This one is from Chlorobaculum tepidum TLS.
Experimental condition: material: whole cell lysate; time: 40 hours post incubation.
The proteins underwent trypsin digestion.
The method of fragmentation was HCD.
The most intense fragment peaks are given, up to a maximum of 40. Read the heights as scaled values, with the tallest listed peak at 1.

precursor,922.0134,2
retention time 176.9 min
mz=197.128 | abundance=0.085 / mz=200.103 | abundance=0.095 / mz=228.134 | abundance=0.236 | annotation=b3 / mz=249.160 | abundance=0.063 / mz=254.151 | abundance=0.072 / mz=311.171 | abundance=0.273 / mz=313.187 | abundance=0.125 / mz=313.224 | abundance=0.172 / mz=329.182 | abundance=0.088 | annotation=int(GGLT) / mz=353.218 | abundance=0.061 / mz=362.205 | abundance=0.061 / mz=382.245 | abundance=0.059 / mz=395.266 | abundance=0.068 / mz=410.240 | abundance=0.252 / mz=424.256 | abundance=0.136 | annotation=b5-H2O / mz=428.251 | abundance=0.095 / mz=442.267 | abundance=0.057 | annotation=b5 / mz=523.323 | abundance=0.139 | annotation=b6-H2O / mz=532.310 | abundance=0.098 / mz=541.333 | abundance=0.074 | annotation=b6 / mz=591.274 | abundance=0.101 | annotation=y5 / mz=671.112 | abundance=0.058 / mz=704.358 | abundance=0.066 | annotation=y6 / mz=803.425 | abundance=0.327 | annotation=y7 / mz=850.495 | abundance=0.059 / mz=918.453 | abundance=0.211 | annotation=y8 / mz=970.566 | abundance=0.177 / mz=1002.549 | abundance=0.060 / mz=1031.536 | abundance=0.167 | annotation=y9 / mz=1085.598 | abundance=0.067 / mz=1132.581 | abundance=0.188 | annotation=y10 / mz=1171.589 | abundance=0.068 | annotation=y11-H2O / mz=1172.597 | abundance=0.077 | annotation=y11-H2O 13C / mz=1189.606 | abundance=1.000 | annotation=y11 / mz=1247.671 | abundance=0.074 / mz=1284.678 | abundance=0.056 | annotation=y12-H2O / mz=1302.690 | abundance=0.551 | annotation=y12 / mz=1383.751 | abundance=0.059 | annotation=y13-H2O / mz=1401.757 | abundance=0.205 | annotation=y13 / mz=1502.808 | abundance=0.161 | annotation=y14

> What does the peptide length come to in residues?
It has 18 residues.

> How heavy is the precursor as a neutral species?
By the relation M = (m/z − 1.00728) × 2, M is 1842.012 Da.

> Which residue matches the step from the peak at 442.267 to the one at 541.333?
The separation is 99.066, consistent with valine (V) at residue mass 99.068.

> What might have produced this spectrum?
IGGLTVLGTIDVISEAER, probability 0.99
Likely interfering peptide: QALLGLGNGGLFGLGLGASK (2+), giving b2 200.103, b3 313.187, y4 362.205, y6 532.310, y14 1247.671